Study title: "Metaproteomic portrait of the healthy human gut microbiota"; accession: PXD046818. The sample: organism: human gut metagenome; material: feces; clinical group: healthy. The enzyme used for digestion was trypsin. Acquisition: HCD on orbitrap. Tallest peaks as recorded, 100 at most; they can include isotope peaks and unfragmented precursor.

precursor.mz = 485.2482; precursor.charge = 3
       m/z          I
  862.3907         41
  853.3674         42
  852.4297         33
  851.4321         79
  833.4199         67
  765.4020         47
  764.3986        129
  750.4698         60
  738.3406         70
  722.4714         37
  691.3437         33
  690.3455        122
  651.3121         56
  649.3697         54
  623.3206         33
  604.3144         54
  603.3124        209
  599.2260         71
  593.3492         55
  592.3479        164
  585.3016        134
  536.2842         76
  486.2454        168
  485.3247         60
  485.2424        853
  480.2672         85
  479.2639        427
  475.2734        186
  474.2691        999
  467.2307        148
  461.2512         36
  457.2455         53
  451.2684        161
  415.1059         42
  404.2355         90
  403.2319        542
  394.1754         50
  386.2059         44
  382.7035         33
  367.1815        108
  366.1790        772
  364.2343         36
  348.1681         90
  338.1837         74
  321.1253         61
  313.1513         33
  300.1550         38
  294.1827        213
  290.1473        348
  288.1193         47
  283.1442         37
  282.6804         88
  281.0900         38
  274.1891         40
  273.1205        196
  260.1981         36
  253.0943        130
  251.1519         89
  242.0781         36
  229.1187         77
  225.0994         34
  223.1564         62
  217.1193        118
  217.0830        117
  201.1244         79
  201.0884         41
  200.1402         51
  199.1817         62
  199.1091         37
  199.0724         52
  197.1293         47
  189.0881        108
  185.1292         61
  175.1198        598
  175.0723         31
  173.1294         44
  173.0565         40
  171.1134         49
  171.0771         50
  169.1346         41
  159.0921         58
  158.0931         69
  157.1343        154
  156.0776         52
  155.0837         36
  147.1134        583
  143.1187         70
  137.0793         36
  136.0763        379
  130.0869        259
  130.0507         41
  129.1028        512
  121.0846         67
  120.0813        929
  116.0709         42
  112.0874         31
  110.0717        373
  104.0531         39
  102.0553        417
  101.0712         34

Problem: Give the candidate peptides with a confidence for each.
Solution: LDHLIGDSEAIDR (prob. 99%)

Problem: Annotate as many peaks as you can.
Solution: immonium E 102.0553 | immonium H 110.0717 | immonium R-NH3 112.0874 | internal-IG-CO 143.1187 | internal-AI-CO 157.1343 | y1-NH3+ 158.0931 | internal-IG 171.1134 | internal-GD 173.0565 | y1+ 175.1198 | internal-AI 185.1292 | internal-SE-CO 189.0881 | internal-SE-H2O 199.0724 | internal-EA 201.0884 | a2+ 201.1244 | internal-SE 217.0830 | internal-HL-CO 223.1564 | internal-DH-CO 225.0994 | b2+ 229.1187 | internal-HL 251.1519 | internal-DH 253.0943 | y2-NH3+ 273.1205 | internal-SEA 288.1193 | y2+ 290.1473 | internal-AID 300.1550 | a3+ 338.1837 | b3-H2O+ 348.1681 | internal-HLI 364.2343 | b3+ 366.1790 | b3+ isotope 367.1815 | b7++ 382.7035 | y3-NH3+ 386.2059 | y3+ 403.2319 | y3+ isotope 404.2355 | a4+ 451.2684 | y4-NH3+ 457.2455 | b4-H2O+ 461.2512 | y4+ 474.2691 | y4+ isotope 475.2734 | b4+ 479.2639 | b4+ isotope 480.2672 | y5-H2O+ 585.3016 | b5+ 592.3479 | b5+ isotope 593.3492 | y5+ 603.3124 | y5+ isotope 604.3144 | b6+ 649.3697 | y6+ 690.3455 | y6+ isotope 691.3437 | b7+ 764.3986 | b7+ isotope 765.4020 | b8-H2O+ 833.4199 | b8+ 851.4321 | b8+ isotope 852.4297 | y8+ 862.3907

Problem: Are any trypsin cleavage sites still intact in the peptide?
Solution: No.